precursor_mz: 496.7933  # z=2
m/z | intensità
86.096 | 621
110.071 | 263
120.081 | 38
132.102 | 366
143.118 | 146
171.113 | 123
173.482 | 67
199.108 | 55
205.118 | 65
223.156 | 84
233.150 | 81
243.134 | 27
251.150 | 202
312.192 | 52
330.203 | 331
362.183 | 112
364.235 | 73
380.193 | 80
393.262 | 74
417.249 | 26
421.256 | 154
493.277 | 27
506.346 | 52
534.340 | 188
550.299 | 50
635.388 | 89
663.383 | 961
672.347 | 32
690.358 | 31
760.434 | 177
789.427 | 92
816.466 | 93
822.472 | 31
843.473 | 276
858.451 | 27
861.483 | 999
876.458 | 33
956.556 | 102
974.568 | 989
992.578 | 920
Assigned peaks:
132.10: y1 +L
233.15: y2 +T
330.20: y3 +P
822.47: y7
171.11: b2 +GL
421.26: b4 +LH
534.34: b5 +L
663.38: b6 +E
760.43: b7 +P
861.48: b8 +T
312.19: y3-H2O
843.47: b8-H2O
143.12: a2
393.26: a4
506.35: a5
635.39: a6
992.58: p
199.11: int(PT)
223.16: int(LH-CO)
243.13: int(LE)
251.15: int(LH)
362.18: int(HLE-H2O)
364.24: int(LLH)
380.19: int(HLE)
493.28: int(LHLE)
86.10: immonium L/I
110.07: immonium H
Hits:
1. GLLHLEPTL (confident, 99%)
Precursor error: +1.8 ppm
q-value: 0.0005
Neutral mass: 991.572 Da
Order taken from the database: G1-L2, L3-H4

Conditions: Material from Homo sapiens was analysed. Conditions of this sample: run type: fraction series; strain: SK-N-MC expressing HLA-A*02:01; material: cells; health: Ewing sarcoma; treatment: untreated; extract: HLA class I peptides (bb7.2 immunoprecipitation); fraction: 9. The analysis was done without digesting the sample with a protease. Note that the instrument was Orbitrap Fusion.